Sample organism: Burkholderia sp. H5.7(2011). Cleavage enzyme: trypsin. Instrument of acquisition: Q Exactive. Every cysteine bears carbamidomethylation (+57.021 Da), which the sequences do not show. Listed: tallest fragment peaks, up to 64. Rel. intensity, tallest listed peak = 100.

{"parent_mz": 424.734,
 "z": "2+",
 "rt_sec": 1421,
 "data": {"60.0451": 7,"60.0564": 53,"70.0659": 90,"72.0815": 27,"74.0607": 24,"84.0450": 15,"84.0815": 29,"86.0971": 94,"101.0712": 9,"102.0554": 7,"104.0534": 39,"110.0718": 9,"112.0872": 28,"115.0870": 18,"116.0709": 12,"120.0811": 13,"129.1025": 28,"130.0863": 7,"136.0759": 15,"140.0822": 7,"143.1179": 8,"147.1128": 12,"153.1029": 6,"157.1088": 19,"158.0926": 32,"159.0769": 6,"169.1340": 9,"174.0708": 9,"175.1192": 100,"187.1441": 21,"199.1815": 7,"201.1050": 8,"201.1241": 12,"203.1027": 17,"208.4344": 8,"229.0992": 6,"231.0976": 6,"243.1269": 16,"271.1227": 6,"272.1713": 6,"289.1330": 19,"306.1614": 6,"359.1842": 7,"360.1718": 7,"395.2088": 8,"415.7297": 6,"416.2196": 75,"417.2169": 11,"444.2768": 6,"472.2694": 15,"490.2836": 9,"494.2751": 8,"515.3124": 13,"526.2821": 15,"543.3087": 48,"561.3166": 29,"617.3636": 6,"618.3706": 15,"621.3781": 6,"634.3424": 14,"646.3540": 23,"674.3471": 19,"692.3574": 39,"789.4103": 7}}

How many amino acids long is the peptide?
The peptide is 7 residues long.

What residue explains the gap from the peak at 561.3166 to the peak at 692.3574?
The match is methionine (M): gap 131.0408, residue mass 131.0405.

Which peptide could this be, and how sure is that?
{"RMALAMR": 0.99}

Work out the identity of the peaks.
y_1 at 175.1192, immonium L/I at 86.0971, p-NH3²⁺ at 416.2196, b_5 at 543.3087, immonium M at 104.0534, y_6 at 692.3574, y_1-NH3 at 158.0926, y_5 at 561.3166, immonium R-NH3 at 112.0872, a_6 at 646.3540, y_1-H2O at 157.1088, y_2-NH3 at 289.1330, b_6 at 674.3471, b_5-NH3 at 526.2821, b_4 at 472.2694, a_5 at 515.3124, y_4 at 490.2836, b_3 at 359.1842, y_3-NH3 at 360.1718, a_4 at 444.2768, b_2-NH3 at 271.1227, p-H2O²⁺ at 415.7297, y_2 at 306.1614

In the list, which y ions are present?
y1, y2, y4, y5 and y6.